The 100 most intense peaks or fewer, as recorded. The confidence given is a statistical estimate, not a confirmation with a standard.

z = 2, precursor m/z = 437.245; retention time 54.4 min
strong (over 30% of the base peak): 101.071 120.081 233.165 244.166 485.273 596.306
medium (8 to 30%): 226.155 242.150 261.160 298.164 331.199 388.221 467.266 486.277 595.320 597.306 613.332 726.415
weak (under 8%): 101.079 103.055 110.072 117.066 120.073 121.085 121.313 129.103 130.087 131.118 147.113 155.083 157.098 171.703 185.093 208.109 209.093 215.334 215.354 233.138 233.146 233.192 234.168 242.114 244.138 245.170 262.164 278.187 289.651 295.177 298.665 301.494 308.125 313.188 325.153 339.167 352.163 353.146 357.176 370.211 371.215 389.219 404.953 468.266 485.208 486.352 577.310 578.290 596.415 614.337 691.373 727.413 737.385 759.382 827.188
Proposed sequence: FLQPGSPK (confidence 99%)
Mods: none | Elemental formula: C41H64N10O11 | Intensity explained: 91% | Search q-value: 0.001 | Measured neutral mass: 872.475 Da
Peak labels:
120.081  Imm-F
485.273  y5
233.165  a2
596.306  y6-NH3
244.166  y2
101.071  Imm-Q
595.320  y6-H2O
261.160  b2
613.332  y6
298.164  y6-H2O^2
486.277  y5+i
467.266  y5-H2O
226.155  y2-H2O
597.306  y6-NH3+i
726.415  y7
242.150  internal LQ
388.221  y4
331.199  y3
234.168  a2+i
147.113  y1
389.219  b3
129.103  y1-H2O
313.188  y3-H2O
370.211  y4-H2O
121.085  Imm-F+i
242.114  internal PGS
614.337  y6+i
298.665  y6-H2O^2+i
245.170  y2+i
727.413  y7+i
339.167  internal PGSP
468.266  y5-H2O+i
262.164  b2+i
185.093  internal SP
130.087  y1-NH3
155.083  internal PG
371.215  y4-H2O+i
157.098  internal SP-CO

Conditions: Experimental condition: organism: Gallus gallus; fraction: high-pH fraction 7. Protease used: trypsin. Acquisition details: instrument Q Exactive, fragmentation HCD.